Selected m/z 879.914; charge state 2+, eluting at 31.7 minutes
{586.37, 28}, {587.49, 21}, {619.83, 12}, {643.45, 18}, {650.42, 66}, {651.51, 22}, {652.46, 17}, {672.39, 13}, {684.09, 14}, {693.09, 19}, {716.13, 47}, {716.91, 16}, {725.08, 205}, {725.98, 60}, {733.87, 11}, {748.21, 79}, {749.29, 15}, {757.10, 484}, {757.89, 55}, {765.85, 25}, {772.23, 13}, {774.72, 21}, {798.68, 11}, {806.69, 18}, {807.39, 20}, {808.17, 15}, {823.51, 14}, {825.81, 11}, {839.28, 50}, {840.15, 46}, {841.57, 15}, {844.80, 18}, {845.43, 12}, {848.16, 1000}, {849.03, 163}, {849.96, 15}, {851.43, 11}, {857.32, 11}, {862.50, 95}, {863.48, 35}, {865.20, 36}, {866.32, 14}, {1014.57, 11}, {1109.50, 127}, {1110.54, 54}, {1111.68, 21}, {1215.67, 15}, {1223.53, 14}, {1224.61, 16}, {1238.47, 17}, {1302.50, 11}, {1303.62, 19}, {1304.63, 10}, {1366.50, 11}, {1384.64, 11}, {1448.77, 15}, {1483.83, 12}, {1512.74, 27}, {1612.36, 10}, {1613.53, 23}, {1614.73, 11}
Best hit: FVPISGWQGDNM(ox)IEK with a sodium ion in place of a proton (+21.982 Da) (unlocalised) (90%)
Measured neutral mass: 1757.813 Da
Explained peaks: 650.42 -> y5 | 1512.74 -> y13 | 757.10 -> y13++ | 1109.50 -> b10 | 651.51 -> y5 13C | 1110.54 -> b10 13C

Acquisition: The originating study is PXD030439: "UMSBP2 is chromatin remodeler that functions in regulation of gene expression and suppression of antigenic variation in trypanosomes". The sample was taken from Trypanosoma brucei. Experimental condition: material: cell lysate; treatment: affinity pull-down with TbUMSBP2 bait; extract: high-salt eluate, SDS-PAGE gel band, tryptic digest. The digest was prepared with trypsin. Acquisition details: instrument LTQ Orbitrap, fragmentation CID. Fragments were measured at unit resolution, so match them within 0.5 m/z.